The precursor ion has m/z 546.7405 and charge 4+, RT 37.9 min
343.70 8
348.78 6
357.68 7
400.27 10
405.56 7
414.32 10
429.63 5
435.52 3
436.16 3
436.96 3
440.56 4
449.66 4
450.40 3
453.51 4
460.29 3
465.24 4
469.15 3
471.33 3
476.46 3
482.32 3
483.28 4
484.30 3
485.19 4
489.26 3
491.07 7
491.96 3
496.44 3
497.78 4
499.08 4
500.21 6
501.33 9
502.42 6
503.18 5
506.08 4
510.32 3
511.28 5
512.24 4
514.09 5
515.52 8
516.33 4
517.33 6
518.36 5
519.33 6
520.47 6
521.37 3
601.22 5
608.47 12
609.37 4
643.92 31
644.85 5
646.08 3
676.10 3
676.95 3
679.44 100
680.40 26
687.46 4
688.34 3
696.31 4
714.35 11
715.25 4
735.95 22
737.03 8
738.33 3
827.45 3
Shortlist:
* TAHMC[Carbamidomethyl]LLAADC[Carbamidomethyl]EDEEYKK - 0.90
Modifications: carbamidomethylation on C5 and carbamidomethylation on C11
Molecular formula: C90H142N24O33S3
Precursor mass error: -0.2 ppm
Bond coverage: 5 of 17
Precursor neutral mass: 2182.933 Da
Annotation: 414.32 is b7^2; 601.22 is b5; 608.47 is y9^2; 643.92 is y10^2; 679.44 is y11^2; 714.35 is b6; 715.25 is b6+i; 735.95 is y12^2 or b13-H2O^2; 827.45 is b7

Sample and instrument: Species: Trypanosoma cruzi Dm28c. The sample: strain: Dm28c; treatment: pull-down bait TcSub2. The protease used was trypsin. MS used: LTQ Orbitrap XL ETD. MS2 resolution: low (0.5 m/z tolerance).